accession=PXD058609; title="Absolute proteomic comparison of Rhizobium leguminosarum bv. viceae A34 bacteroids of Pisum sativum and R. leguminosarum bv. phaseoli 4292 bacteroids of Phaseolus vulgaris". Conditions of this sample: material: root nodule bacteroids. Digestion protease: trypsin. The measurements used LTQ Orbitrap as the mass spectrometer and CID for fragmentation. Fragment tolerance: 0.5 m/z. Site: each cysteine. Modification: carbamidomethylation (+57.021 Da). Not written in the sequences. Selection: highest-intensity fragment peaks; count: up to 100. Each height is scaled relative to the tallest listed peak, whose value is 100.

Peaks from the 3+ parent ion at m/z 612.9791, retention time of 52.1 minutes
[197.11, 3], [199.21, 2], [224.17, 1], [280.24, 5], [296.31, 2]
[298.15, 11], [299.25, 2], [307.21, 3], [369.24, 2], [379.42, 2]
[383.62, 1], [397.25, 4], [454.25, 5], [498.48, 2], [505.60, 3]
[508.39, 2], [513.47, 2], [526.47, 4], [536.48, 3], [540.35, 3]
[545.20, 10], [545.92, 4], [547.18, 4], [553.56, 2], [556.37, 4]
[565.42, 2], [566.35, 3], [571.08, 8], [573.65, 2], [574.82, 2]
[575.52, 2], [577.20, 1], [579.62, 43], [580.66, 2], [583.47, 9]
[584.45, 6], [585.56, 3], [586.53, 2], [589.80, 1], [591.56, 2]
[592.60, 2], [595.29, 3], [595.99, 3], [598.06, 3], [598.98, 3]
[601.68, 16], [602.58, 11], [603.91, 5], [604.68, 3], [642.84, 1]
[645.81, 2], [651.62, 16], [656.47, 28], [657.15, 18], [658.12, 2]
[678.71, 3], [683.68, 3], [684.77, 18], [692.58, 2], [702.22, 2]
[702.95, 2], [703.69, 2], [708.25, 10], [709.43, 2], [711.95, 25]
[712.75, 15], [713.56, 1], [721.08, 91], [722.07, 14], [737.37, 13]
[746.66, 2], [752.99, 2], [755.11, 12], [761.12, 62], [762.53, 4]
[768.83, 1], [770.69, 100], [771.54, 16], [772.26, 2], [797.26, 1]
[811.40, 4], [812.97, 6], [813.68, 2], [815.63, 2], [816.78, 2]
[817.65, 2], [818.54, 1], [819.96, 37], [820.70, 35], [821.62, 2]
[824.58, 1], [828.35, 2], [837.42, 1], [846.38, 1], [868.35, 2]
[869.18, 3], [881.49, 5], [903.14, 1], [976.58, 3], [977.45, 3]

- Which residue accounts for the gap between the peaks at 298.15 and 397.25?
  The gap comes to 99.10. The residue that fits is valine (V), residue mass 99.07.

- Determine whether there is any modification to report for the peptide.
  Nope.

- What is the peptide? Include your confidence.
  TPVVESGGTGAGLKEFCK, 0.99

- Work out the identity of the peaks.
  b(3)-18 280.24
b(3) 298.15
y(2) 307.21
b(4) 397.25
y(3) 454.25
y(17)^3 579.62
y(4) 583.47
b(6)-18 595.29
y(13)^2 656.47
y(14)-18^2 711.95
y(14)^2 721.08
y(15)^2 770.69
y(16)^2 819.96
y(7) 881.49

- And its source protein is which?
  Phosphonate ABC transporter substrate-binding protein (E0H31_21360, A0A8G2MNJ0, Rhizobium leguminosarum), residues 55 to 72.

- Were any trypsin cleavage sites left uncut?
  The number of missed sites is 1: after K14.

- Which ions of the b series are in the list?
  b3 and b4.

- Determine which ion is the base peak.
  m/z: 770.69 | Ion: y(15)^2 | Description: the last 15 residues (VESGGTGAGLKEFCK), charge 2+